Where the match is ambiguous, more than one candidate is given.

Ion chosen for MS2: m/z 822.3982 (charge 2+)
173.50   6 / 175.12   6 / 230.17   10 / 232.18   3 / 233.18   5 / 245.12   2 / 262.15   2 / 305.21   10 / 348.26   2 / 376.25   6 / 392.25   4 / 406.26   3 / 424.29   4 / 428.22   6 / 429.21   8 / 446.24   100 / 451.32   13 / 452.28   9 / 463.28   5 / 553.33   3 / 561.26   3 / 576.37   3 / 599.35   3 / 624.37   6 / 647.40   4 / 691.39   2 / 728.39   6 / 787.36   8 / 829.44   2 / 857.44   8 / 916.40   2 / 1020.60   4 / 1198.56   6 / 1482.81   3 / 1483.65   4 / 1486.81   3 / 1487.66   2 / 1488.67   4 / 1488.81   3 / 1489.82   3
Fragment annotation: 175.12: y1 +R, 262.15: y2 +S, 446.24: y4 +PS, 561.26: y5 +D, 787.36: y7 +PE, 916.40: y8 +E, 452.28: b1 +[TMTpro]-F, 599.35: b2 +F, 728.39: b3 +E, 857.44: b4 +E, 1198.56: b7 +PED, 245.12: y2-17, 428.22: y4-18, 429.21: y4-17, 424.29: a1, 829.44: a4, 305.21: tag ion
Match: [TMTpro]-FFEEPEDPSSR
Confidence in the match: 99%
PTMs: a TMTpro tag on the N-terminus
Formula: C67[13C]7H107N15[15N]2O25
Precursor mass error: +1.1 ppm
Source protein: Serine/threonine-protein phosphatase 2A 55 kDa regulatory subunit B delta isoform (Ppp2r2d, P56932)
Position in protein: 274-284
Species: Rattus norvegicus

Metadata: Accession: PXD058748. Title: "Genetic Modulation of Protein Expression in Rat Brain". The sample derives from Rattus norvegicus. Sample details: material: whole brain. The protease here was trypsin. Spectra from Orbitrap Fusion, fragmentation method HCD.